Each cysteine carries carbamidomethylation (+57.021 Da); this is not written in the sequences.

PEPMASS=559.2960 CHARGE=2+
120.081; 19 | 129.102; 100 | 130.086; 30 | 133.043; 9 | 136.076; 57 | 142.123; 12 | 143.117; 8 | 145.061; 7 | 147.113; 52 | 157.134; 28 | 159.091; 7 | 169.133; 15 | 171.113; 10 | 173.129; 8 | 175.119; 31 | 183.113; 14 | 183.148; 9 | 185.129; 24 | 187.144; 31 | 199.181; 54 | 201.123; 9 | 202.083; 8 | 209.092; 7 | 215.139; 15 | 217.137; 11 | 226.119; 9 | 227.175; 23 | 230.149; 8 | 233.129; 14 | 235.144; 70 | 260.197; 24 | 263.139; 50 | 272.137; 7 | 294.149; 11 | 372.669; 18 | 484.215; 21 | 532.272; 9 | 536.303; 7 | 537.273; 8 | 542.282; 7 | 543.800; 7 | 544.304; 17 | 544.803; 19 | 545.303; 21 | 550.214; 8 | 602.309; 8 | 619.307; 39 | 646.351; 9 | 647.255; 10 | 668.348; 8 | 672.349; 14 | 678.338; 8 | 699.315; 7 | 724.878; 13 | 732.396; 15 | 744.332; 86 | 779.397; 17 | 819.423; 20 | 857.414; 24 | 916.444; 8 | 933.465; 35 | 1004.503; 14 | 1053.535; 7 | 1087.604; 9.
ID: LANSLSLEN[Deamidated]R
Probability: 85%
Alternatives: n/a
Calculated mass: 1116.5775 Da | Backbone bonds with an ion: 7 of 9 | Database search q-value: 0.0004
Ion assignments:
120.081; 19 [unassigned] | 129.102; 100 [unassigned] | 130.086; 30 [unassigned] | 133.043; 9 [unassigned] | 136.076; 57 [unassigned] | 142.123; 12 [unassigned] | 143.117; 8 [unassigned] | 145.061; 7 [unassigned] | 147.113; 52 [unassigned] | 157.134; 28 [a2] | 159.091; 7 [unassigned] | 169.133; 15 [unassigned] | 171.113; 10 [unassigned] | 173.129; 8 [unassigned] | 175.119; 31 [y1] | 183.113; 14 [unassigned] | 183.148; 9 [unassigned] | 185.129; 24 [b2] | 187.144; 31 [unassigned] | 199.181; 54 [unassigned] | 201.123; 9 [unassigned] | 202.083; 8 [unassigned] | 209.092; 7 [unassigned] | 215.139; 15 [unassigned] | 217.137; 11 [unassigned] | 226.119; 9 [unassigned] | 227.175; 23 [unassigned] | 230.149; 8 [unassigned] | 233.129; 14 [unassigned] | 235.144; 70 [unassigned] | 260.197; 24 [unassigned] | 263.139; 50 [unassigned] | 272.137; 7 [y2-H2O] | 294.149; 11 [unassigned] | 372.669; 18 [unassigned] | 484.215; 21 [unassigned] | 532.272; 9 [y4] | 536.303; 7 [unassigned] | 537.273; 8 [unassigned] | 542.282; 7 [unassigned] | 543.800; 7 [unassigned] | 544.304; 17 [unassigned] | 544.803; 19 [unassigned] | 545.303; 21 [unassigned] | 550.214; 8 [unassigned] | 602.309; 8 [unassigned] | 619.307; 39 [y5] | 646.351; 9 [unassigned] | 647.255; 10 [unassigned] | 668.348; 8 [unassigned] | 672.349; 14 [unassigned] | 678.338; 8 [unassigned] | 699.315; 7 [unassigned] | 724.878; 13 [unassigned] | 732.396; 15 [y6] | 744.332; 86 [unassigned] | 779.397; 17 [unassigned] | 819.423; 20 [y7] | 857.414; 24 [unassigned] | 916.444; 8 [y8-NH3] | 933.465; 35 [y8] | 1004.503; 14 [y9] | 1053.535; 7 [unassigned] | 1087.604; 9 [unassigned].

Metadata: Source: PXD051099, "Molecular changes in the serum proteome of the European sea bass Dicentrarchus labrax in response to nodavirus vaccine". This one is from Dicentrarchus labrax. Sample details: material: blood serum. Peptides were produced with trypsin as the protease. Analysis was carried out on Orbitrap Exploris 480.